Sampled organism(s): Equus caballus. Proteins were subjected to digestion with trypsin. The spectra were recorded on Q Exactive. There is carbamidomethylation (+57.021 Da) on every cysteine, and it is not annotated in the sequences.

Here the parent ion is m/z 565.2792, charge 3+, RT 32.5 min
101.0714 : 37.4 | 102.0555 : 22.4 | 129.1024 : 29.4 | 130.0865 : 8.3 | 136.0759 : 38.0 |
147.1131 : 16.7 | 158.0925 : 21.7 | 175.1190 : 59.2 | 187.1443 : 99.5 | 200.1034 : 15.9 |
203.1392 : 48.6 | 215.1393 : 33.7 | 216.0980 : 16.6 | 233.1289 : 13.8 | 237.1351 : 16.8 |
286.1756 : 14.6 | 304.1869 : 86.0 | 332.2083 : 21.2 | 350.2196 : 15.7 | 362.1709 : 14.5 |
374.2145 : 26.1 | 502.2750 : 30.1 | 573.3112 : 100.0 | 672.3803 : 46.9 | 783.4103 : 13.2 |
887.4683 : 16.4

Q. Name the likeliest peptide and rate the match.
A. TLTSM(ox)QESQVAQQAR
Match probability: 99%

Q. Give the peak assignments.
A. 175.1190 (y1) | 374.2145 (y3) | 502.2750 (y4) | 573.3112 (y5) | 672.3803 (y6) | 887.4683 (y8) | 215.1393 (b2) | 158.0925 (y1-NH3) | 783.4103 (y7-NH3) | 187.1443 (a2) | 200.1034 (internal AQ) | 216.0980 (internal SQ) | 101.0714 (Imm-Q) | 102.0555 (Imm-E)

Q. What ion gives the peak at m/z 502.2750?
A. The peak at m/z 502.2750 is assigned to y4, which represents the last 4 residues (QQAR), charge 1+.

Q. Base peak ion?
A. The m/z 573.3112 peak is y5, meaning the last 5 residues (AQQAR), charge 1+.

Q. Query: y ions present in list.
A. y1, y3, y4, y5, y6 and y8.

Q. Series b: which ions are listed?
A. b2.